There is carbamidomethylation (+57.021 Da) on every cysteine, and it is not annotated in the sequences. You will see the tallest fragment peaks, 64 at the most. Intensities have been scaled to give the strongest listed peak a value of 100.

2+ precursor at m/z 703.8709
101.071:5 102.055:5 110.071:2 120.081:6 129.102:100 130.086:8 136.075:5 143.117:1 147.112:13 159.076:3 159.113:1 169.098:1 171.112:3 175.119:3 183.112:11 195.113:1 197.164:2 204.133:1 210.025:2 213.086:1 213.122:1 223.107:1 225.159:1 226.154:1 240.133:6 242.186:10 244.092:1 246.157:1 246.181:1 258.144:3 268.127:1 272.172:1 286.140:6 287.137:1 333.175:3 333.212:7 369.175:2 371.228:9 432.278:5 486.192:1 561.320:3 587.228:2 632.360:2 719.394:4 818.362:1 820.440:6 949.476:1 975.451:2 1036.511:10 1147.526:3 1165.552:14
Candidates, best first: {"LKESETSAEVSVK": "very strong, 99%"}
Modifications: none; Formula: C59H103N15O24; Theoretical neutral mass: 1405.7300 Da; Precursor error: -2.0 ppm; Matched intensity: 71%; Backbone bonds with an ion: 11 of 12; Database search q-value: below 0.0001; Protein: Titin isoform X1 (ttn.2, A0AC58GHF7); Organism: Danio rerio
Assigned peaks: 102.055 -> Imm-E, 129.102 -> y1-H2O, 130.086 -> y1-NH3, 147.112 -> y1, 225.159 -> b2-NH3, 242.186 -> b2, 246.181 -> y2, 333.212 -> y3, 371.228 -> b3, 432.278 -> y4, 561.320 -> y5, 632.360 -> y6, 719.394 -> y7, 820.440 -> y8, 949.476 -> y9, 975.451 -> b9, 1036.511 -> y10, 1165.552 -> y11

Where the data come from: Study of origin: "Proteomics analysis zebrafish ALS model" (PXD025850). The sample material stems from Danio rerio. Proteomics of 6 day old zebrafish larvae comparing a stable C9orf72 knockdown line (C9-miR, synthetic miRNA) with wild-type siblings. The study asks how reduced C9orf72 function alters the larval proteome in an ALS/FTD model. Sample conditions: material: whole larvae; time: 6 days post fertilization. Peptides were generated by digestion with trypsin. Note that the instrument was Q Exactive.